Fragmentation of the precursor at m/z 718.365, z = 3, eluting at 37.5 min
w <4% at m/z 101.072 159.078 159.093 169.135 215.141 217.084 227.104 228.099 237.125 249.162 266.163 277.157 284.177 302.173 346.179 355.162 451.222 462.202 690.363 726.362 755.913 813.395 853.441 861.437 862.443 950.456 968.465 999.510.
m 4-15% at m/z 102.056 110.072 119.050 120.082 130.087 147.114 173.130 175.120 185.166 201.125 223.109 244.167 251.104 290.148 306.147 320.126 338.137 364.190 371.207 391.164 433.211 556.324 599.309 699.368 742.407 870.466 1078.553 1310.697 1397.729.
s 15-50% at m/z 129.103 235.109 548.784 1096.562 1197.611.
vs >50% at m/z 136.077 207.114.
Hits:
- YAASSYLSLTPEQWRS[Dehydrated]RR, 80%
Observed mass: 2152.073 Da
Annotated peaks: 136.08 -> imm. Y, 207.11 -> a2, 1096.56 -> y8, 235.11 -> b2, 548.78 -> y8(2+), 1197.61 -> y9, 1397.73 -> y11, 306.15 -> b3, 175.12 -> y1, 742.41 -> y5, 599.31 -> y9(2+), 870.47 -> y6, 699.37 -> y11(2+), 1310.70 -> y10, 1078.55 -> y8-H2O, 755.91 -> y12(2+), 159.09 -> imm. W, 853.44 -> y6-NH3, 462.20 -> b5-H2O, 999.51 -> y7, 690.36 -> y11-H2O(2+)

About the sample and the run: Organisms in this study: Homo sapiens and Mycobacterium tuberculosis H37Rv. Sample conditions: material: exhaled breath condensate; extract: total protein, trypsin digest. Protein digestion was performed with trypsin. The experiment used Q Exactive HF-X as its mass spectrometer.